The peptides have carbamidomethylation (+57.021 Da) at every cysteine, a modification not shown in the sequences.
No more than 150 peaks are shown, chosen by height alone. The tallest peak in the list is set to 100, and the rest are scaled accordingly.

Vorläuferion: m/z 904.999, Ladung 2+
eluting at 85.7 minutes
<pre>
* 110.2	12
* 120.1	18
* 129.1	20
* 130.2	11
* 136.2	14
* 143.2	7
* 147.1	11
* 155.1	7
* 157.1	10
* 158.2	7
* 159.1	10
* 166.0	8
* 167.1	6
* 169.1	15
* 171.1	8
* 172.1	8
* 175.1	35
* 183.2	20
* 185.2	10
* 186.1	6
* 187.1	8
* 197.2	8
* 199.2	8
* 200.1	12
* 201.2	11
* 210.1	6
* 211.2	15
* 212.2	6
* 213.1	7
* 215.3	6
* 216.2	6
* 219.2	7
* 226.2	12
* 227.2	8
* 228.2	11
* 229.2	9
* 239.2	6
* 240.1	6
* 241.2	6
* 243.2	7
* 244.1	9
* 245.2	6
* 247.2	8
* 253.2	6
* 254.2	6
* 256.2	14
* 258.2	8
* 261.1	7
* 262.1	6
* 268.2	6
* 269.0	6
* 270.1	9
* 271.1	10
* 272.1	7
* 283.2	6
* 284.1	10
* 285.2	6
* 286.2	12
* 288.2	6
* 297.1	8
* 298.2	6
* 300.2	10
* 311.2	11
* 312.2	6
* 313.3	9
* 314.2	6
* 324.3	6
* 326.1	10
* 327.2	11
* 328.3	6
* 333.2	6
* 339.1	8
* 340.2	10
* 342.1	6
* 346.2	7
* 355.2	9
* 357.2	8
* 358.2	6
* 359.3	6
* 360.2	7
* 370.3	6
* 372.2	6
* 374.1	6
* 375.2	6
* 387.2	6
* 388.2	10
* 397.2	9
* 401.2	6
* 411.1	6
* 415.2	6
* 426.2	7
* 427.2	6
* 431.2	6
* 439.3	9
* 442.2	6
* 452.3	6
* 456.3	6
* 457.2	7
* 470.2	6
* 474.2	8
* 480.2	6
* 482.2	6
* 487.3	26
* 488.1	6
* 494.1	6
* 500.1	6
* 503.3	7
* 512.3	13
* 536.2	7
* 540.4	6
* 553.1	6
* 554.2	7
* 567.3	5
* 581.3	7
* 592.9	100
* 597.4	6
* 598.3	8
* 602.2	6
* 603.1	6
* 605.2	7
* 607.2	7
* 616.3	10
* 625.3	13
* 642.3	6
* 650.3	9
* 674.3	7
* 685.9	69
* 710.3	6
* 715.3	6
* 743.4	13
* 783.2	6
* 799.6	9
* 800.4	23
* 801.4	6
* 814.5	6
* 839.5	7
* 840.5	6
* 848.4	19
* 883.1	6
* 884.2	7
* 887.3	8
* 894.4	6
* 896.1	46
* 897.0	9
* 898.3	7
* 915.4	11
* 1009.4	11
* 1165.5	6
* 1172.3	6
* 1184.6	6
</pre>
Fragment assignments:
| m/z | ion |
|---|---|
| 157.1 | y1-H2O |
| 175.1 | y1 |
| 183.2 | a2 |
| 211.2 | b2 |
| 286.2 | y2-NH3 |
| 324.3 | b3 |
| 357.2 | y3-NH3 |
| 374.1 | y3 |
| 439.3 | b4 |
| 487.3 | y4 |
| 488.1 | y4 iso1 |
| 592.9 | y10²⁺ |
| 598.3 | y5-H2O |
| 607.2 | b6-H2O |
| 616.3 | y5 |
| 625.3 | b6 |
| 650.3 | y11²⁺ |
| 685.9 | y12²⁺ |
| 743.4 | y13²⁺ |
| 800.4 | y7 |
| 801.4 | y7 iso1 |
| 848.4 | y15²⁺ |
| 896.1 | precursor-H2O²⁺ |
| 915.4 | y8 |
| 1009.4 | b9 |
| 1184.6 | y10 |
Best hit: IPLDADLRDAIELAQR (prob. 99%)
Molecular formula: C78H133N23O26; Theoretical neutral mass: 1807.9792 Da; Bond coverage: 12 of 15; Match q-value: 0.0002; Neutral mass: 1807.983 Da

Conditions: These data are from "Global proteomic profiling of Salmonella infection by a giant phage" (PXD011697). This sample is of Salmonella phage SPN3US origin. Conditions of this sample: material: cells; medium: M9CA medium with glucose. The protein sample was treated with trypsin for digestion. Note that the instrument was Orbitrap Fusion Lumos. Fragments were measured at unit resolution, so match them within 0.5 m/z.